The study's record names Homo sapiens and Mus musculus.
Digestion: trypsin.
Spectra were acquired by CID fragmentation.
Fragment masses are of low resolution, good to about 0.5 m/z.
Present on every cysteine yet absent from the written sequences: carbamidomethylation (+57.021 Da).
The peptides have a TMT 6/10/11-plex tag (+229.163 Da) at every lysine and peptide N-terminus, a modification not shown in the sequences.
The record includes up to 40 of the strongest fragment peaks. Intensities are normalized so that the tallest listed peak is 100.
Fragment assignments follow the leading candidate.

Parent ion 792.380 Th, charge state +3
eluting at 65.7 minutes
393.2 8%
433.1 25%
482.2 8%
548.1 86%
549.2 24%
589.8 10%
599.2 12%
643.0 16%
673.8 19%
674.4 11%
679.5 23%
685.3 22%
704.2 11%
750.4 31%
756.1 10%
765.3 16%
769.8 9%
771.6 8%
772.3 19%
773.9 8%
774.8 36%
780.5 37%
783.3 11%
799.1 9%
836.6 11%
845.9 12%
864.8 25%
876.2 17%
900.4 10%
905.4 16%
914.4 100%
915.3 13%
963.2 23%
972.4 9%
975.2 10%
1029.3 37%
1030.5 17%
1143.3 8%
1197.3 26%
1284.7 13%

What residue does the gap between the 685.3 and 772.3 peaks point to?
The separation is 87.0, consistent with serine (S) at residue mass 87.0.

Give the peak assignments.
- y2, 433.1
- y3, 548.1
- y5, 704.2
- y7, 876.2
- y8, 963.2
- y8(2+), 482.2
- y10(2+), 589.8
- y12(2+), 673.8
- y15(2+), 845.9
- b1, 393.2
- b3, 685.3
- b4, 772.3
- b6, 1029.3
- b8, 1197.3
- b9(2+), 643.0
- b11(2+), 750.4
- b14(2+), 864.8
- b15(2+), 914.4
- b12-18(2+), 769.8
- b15-18(2+), 905.4
- b13(2+) or y15-18(2+), 836.6
- y3+i, 549.2
- b6+i, 1030.5

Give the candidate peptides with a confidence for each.
1) YYESPCPASQSGDGVDGK [confident]

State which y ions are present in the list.
y2, y3, y5, y7, y8, y10, y12 and y15.

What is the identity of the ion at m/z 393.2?
Ion b1 is the peak at m/z 393.2: the first residue (Y), charge 1+.

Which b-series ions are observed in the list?
b1, b3, b4, b6, b8, b9, b11, b14 and b15.

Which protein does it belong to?
Interleukin-33 (Il33, Q8BVZ5, Mus musculus), residues 160 to 177.